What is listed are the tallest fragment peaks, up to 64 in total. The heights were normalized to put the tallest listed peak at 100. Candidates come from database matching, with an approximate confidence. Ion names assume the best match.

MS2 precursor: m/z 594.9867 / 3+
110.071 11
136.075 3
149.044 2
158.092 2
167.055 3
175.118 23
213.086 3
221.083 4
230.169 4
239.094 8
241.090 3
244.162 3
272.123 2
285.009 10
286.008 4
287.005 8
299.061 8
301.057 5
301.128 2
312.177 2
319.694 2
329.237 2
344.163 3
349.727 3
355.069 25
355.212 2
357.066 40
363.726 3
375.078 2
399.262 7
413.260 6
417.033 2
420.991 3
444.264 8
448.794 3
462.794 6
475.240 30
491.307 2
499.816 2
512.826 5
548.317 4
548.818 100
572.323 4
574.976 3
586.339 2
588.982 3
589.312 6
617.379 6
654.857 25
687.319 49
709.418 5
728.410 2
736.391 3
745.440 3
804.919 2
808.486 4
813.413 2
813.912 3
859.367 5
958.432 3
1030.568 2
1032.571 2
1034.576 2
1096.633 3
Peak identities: 110.071 (imm(H)), 136.075 (imm(Y)), 158.092 (y1-NH3), 175.118 (y1), 213.086 (int. DP), 230.169 (whole tag), 244.162 (b2++), 272.123 (int. VGD), 301.128 (int. YH), 312.177 (y2), 319.694 (b4-NH3++), 344.163 (y5++), 355.212 (b5-NH3++), 363.726 (b5++), 413.260 (b6++), 462.794 (b7++), 475.240 (y3), 491.307 (b8++), 548.818 (b9++), 588.982 (p-H2O+++), 589.312 (p-NH3+++), 654.857 (b11++), 687.319 (y5), 709.418 (b5-NH3), 736.391 (b12++), 804.919 (b13++), 808.486 (b6-NH3), 859.367 (y7), 958.432 (y8), 1096.633 (b9)
ID: (+229.16)-TRPAAVVGDPDYHR (confidence 0.99)
Molecular formula: C75[13C]4H124N23[15N]O23
Theoretical neutral mass: 1781.9376 Da
Matched intensity: 62%
From protein: Formate dehydrogenase (DQK91_10885, A0A6P1ZG33)
Location: 184-197
Neutral mass: 1781.938 Da

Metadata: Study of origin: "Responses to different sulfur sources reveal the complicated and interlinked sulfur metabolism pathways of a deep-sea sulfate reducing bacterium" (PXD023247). organism=Oceanidesulfovibrio marinus. Conditions of this sample: run type: fraction series; strain: CS1; material: cells. The sample was digested using trypsin. Instrument: Q Exactive Plus (fragmentation by HCD).